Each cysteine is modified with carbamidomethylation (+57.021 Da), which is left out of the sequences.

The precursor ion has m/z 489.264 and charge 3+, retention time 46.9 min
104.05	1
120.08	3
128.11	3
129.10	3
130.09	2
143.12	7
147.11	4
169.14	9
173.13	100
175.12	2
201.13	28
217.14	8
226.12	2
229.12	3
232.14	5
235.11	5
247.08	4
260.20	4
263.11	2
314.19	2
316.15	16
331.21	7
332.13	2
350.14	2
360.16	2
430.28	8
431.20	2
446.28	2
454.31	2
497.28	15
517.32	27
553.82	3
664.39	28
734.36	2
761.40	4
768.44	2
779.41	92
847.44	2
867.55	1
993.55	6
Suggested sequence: IMDLPQEHLEIK
Assignment confidence: 90%
Could also be: none in contention
Chemical formula: C65H108N16O20S
Theoretical neutral mass: 1464.7647 Da
Source protein: N-acetyldiaminopimelate deacetylase (RAK27_06825, A0AAW9JS69)
Protein's organism: Carnobacterium maltaromaticum
Neutral mass: 1464.770 Da
What each peak is:
y8^2: 497.28
a2: 217.14
y8: 993.55
y1: 147.11
y2: 260.20
y1-H2O: 129.10
y9^2: 553.82
y1-NH3: 130.09
b3: 360.16
y6: 768.44
immonium M: 104.05

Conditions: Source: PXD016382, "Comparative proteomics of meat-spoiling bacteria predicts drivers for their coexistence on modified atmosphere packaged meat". The sample: material: bacterial cells; medium: meat simulation medium; time: exponential growth phase. Proteolytic enzyme: trypsin. Recorded with HCD fragmentation (instrument: Q Exactive HF-X).